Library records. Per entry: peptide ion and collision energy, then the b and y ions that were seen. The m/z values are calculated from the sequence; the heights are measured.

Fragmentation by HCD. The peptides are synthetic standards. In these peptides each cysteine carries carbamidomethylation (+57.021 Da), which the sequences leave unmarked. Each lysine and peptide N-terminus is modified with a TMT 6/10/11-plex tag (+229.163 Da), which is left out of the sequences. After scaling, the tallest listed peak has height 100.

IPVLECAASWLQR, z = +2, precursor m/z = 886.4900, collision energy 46
175.119 ... 82 "y1"
303.178 ... 17 "y2"
343.254 ... 100 "b1"
416.262 ... 15 "y3"
440.307 ... 11 "b2"
539.375 ... 32 "b3"
602.341 ... 13 "y4"
652.460 ... 19 "b4"
689.373 ... 11 "y5"
760.410 ... 12 "y6"
781.502 ... 17 "b5"
831.447 ... 14 "y7"
941.533 ... 7 "b6"
991.478 ... 21 "y8"
1012.570 ... 5 "b7"
1083.607 ... 3 "b8"
1120.520 ... 8 "y9"
1170.639 ... 2 "b9"
1233.604 ... 10 "y10"
1332.673 ... 6 "y11"
1429.726 ... 24 "y12"

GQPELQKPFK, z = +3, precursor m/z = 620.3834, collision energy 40
287.192 ... 49 "b1"
310.702 ... 1 "y3²⁺"
376.276 ... 53 "y1"
415.250 ... 100 "b2"
489.331 ... 16 "y4²⁺"
512.303 ... 3 "b3"
523.344 ... 19 "y2"
553.360 ... 9 "y5²⁺"
609.902 ... 19 "y6²⁺"
641.346 ... 50 "b4"
668.903 ... 1 "b8²⁺"
674.424 ... 4 "y7²⁺"
722.950 ... 53 "y8²⁺"
742.437 ... 5 "b9²⁺"
754.430 ... 26 "b5"
786.979 ... 2 "y9²⁺"
882.488 ... 33 "b6"
977.655 ... 13 "y4"
1105.713 ... 5 "y5"
1218.797 ... 3 "y6"
1239.746 ... 2 "b7"
1347.840 ... 2 "y7"
1444.893 ... 3 "y8"

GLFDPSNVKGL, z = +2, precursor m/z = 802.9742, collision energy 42
287.192 ... 36 "b1"
400.276 ... 34 "b2"
546.381 ... 24 "y3"
547.344 ... 15 "b3"
645.450 ... 8 "y4"
662.371 ... 100 "b4"
708.916 ... 3 "b9²⁺"
737.427 ... 1 "b10²⁺"
759.493 ... 4 "y5"
943.577 ... 32 "y7"
960.499 ... 10 "b7"
1058.604 ... 2 "y8"
1059.567 ... 4 "b8"
1205.673 ... 2 "y9"

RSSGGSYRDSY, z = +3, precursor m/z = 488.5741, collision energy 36
182.081 ... 100 "y1"
193.639 ... 48 "b1²⁺"
237.155 ... 28 "b2²⁺"
269.113 ... 31 "y2"
280.671 ... 10 "b3²⁺"
309.182 ... 10 "b4²⁺"
337.693 ... 10 "b5²⁺"
381.209 ... 76 "b6²⁺"
386.271 ... 3 "b1"
462.740 ... 79 "b7²⁺"
540.241 ... 66 "y4"
540.791 ... 10 "b8²⁺"
598.305 ... 10 "b9²⁺"
674.378 ... 7 "b5"
703.305 ... 72 "y5"
761.410 ... 17 "b6"
790.337 ... 52 "y6"
847.358 ... 59 "y7"
904.380 ... 52 "y8"
924.474 ... 10 "b7"
991.412 ... 28 "y9"
1078.444 ... 24 "y10"

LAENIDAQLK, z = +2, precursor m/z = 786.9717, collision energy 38
343.254 ... 62 "b1"
376.276 ... 100 "y1"
414.291 ... 30 "b2"
489.360 ... 47 "y2"
543.334 ... 42 "b3"
617.418 ... 16 "y3"
657.377 ... 46 "b4"
688.456 ... 63 "y4"
770.461 ... 23 "b5"
803.482 ... 31 "y5"
885.488 ... 72 "b6"
916.567 ... 12 "y6"
956.525 ... 18 "b7"
1030.609 ... 14 "y7"
1084.584 ... 29 "b8"
1159.652 ... 11 "y8"
1197.668 ... 15 "b9"
1230.689 ... 24 "y9"